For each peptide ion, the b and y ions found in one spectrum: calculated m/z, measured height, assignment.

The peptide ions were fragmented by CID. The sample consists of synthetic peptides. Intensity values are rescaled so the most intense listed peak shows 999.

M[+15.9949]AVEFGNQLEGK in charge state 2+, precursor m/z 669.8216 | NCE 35
204.13 80 y2
219.08 170 b2
318.15 410 b3
333.18 110 y3
446.26 110 y4
447.19 250 b4
511.25 10 y9++
560.79 70 y10++
574.32 70 y5
594.26 200 b5
596.30 40 y11++
651.28 90 b6
688.36 120 y6
745.38 539 y7
765.32 30 b7
892.45 629 y8
893.38 360 b8
1006.47 130 b9
1021.49 999 y9
1120.56 280 y10
1135.51 220 b10
1191.60 20 y11
1192.53 40 b11

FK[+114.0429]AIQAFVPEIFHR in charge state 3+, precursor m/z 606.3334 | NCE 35
312.18 20 y2
387.22 40 b6++
390.21 20 b2
399.72 390 y6++
449.25 40 y7++
459.25 50 y3
461.25 150 b3
510.29 40 b8++
522.78 20 y8++
558.30 10 y9++
572.33 50 y4
574.33 20 b4
622.33 10 y10++
678.87 20 y11++
701.37 30 y5
702.39 30 b5
714.39 90 y12++
773.43 90 b6
798.43 999 y6
835.46 10 y13++
897.49 30 y7
920.50 130 b7
1019.57 100 b8

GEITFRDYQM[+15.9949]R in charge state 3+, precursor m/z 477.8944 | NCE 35
187.07 130 b2
300.16 80 b3
352.69 20 b6++
401.20 50 b4
410.20 20 b7++
442.71 40 y6++
450.21 30 y3
491.74 10 b8++
516.24 190 y7++
566.76 509 y8++
623.31 999 y9++
728.30 30 y5

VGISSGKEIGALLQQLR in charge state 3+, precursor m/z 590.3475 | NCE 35
175.12 70 y1
270.18 40 b3
272.66 10 y4++
288.20 210 y2
329.21 130 y5++
357.21 50 b4
385.75 100 y6++
416.26 390 y3
421.27 30 y7++
436.25 20 b9++
444.25 100 b5
449.78 50 y8++
464.76 40 b10++
500.28 290 b11++
501.27 90 b6
506.32 20 y9++
544.32 889 y4
556.82 999 b12++
570.84 220 y10++
613.36 549 b13++
629.36 30 b7
657.40 749 y5
663.40 100 y12++
677.39 420 b14++
706.91 150 y13++
741.42 539 b15++
750.43 340 y14++
758.40 60 b8
770.49 200 y6
797.96 549 b16++
806.97 120 y15++
835.48 90 y16++
841.53 40 y7
871.49 70 b9
898.55 100 y8
928.51 40 b10
999.55 250 b11
1112.63 110 b12
1225.72 10 b13

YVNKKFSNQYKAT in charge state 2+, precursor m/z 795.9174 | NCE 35
263.14 49 b2
319.20 65 y3
377.18 49 b3
482.26 65 y4
505.28 65 b4
607.83 33 y10++
610.32 33 y5
633.37 131 b5
636.82 82 b10++
664.85 262 y11++
700.87 950 b11++
714.39 65 y12++
724.36 82 y6
736.39 999 b12++
780.44 115 b6
811.39 82 y7
867.47 65 b7
958.46 246 y8
981.52 49 b8
1086.56 262 y9
1109.57 98 b9
1214.65 65 y10
1272.64 131 b10
1328.70 65 y11

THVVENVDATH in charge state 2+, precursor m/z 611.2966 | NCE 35
239.11 719 b2
257.12 50 y2
328.16 100 y3
328.65 10 y6++
338.18 789 b3
437.25 170 b4
443.19 120 y4
447.72 10 b8++
483.24 30 b9++
542.26 60 y5
560.77 150 y10++
566.29 200 b5
656.30 170 y6
680.34 50 b6
779.40 90 b7
785.34 350 y7
884.41 979 y8
894.43 130 b8
965.47 160 b9
983.48 999 y9
1066.52 180 b10